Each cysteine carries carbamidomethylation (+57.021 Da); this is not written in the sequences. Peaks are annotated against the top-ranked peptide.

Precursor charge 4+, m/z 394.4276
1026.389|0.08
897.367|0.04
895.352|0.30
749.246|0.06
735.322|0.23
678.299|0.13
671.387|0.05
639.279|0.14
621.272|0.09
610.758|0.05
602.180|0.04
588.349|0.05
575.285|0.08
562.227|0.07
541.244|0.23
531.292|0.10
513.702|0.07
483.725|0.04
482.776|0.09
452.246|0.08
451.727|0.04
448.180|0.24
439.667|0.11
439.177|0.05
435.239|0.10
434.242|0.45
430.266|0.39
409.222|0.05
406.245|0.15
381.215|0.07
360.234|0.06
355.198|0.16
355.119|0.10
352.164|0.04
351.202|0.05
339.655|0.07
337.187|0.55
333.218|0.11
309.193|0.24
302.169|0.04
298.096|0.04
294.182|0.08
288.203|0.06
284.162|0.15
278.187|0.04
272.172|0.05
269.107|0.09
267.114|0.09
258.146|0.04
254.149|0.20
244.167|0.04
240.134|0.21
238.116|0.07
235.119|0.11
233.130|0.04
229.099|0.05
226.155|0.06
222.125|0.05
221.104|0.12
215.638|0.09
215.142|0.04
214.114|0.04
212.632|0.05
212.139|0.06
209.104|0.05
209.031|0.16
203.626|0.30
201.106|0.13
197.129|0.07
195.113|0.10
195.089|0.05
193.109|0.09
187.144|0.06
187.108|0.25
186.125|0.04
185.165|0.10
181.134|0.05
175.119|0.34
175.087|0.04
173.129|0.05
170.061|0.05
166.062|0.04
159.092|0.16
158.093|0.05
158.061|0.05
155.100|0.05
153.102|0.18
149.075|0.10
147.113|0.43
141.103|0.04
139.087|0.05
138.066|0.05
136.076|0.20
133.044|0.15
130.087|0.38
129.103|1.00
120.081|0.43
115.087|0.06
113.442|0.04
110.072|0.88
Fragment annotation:
129.103,y1-H2O+
110.072,Imm-H
337.187,b3-H2O+
434.242,b4-H2O+
120.081,Imm-F
147.113,y1+
130.087,y1-NH3+
895.352,y7+
448.180,y7++
541.244,y4+
735.322,y6+
240.134,b2-H2O+
355.198,b3+
133.044,Imm-C(cam)
678.299,y5+
201.106,internal PM-CO
439.667,y7-NH3++
531.292,b5-H2O+
355.119,internal CGH
195.113,internal PP
452.246,b4+
1026.389,y8+
294.182,y2+
562.227,y9++
381.215,y3+
513.702,y8++
339.655,y5++
226.155,internal KP
229.099,internal PM
439.177,y7-H2O++
610.758,y10++
195.089,internal GH
258.146,b2+
298.096,internal HC
Sequence: EKPPPMCGHCSFK (confidence 0.99)
Precursor error: -1.7 ppm; Intensity explained: 54%; Bonds covered: 11 of 12; Measured neutral mass: 1573.681 Da; Order not fixed by the main ion series: E1-K2

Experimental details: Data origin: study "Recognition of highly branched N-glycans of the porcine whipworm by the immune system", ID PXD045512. The biological source of the sample is Trichuris suis. The protein sample was treated with trypsin for digestion. The instrument in this experiment was Q Exactive.